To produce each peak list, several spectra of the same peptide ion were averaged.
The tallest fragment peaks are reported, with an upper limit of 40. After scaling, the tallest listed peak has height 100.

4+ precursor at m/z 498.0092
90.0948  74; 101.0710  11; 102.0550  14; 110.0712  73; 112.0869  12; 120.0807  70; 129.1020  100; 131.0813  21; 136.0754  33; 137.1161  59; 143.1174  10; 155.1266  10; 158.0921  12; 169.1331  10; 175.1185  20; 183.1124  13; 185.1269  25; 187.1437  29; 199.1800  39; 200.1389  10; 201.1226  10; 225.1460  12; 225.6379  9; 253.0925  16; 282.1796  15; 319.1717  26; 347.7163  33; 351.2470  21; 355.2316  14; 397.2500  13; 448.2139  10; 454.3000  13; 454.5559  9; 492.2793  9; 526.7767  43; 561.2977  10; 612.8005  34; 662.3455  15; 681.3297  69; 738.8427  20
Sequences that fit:
- IISAKDHGDSFRTLESGR: very high, 99%
PTMs: none
Elemental formula: C84H137N27O29
Source protein: Glutamate/aspartate import solute-binding protein (gltI, P37902)
Species: Escherichia coli
Order not shown by the fragments: I1-K5, G8-D9, S10-R12, S16-G17
Annotated peaks:
90.0948  74 [?]; 101.0710  11 [?]; 102.0550  14 [immonium E]; 110.0712  73 [immonium H]; 112.0869  12 [immonium R-NH3]; 120.0807  70 [immonium F]; 129.1020  100 [?]; 131.0813  21 [?]; 136.0754  33 [?]; 137.1161  59 [?]; 143.1174  10 [?]; 155.1266  10 [?]; 158.0921  12 [y1-NH3]; 169.1331  10 [?]; 175.1185  20 [y1]; 183.1124  13 [internal IS-H2O]; 185.1269  25 [?]; 187.1437  29 [?]; 199.1800  39 [a2]; 200.1389  10 [internal AK]; 201.1226  10 [internal IS]; 225.1460  12 [?]; 225.6379  9 [?]; 253.0925  16 [internal DH]; 282.1796  15 [?]; 319.1717  26 [y3]; 347.7163  33 [?]; 351.2470  21 [?]; 355.2316  14 [?]; 397.2500  13 [?]; 448.2139  10 [y4]; 454.3000  13 [?]; 454.5559  9 [y12^3]; 492.2793  9 [?]; 526.7767  43 [y9^2]; 561.2977  10 [y5]; 612.8005  34 [y11^2]; 662.3455  15 [y6]; 681.3297  69 [y12^2]; 738.8427  20 [y13^2]

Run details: The sample was sourced from Escherichia coli. The fragmentation method was HCD.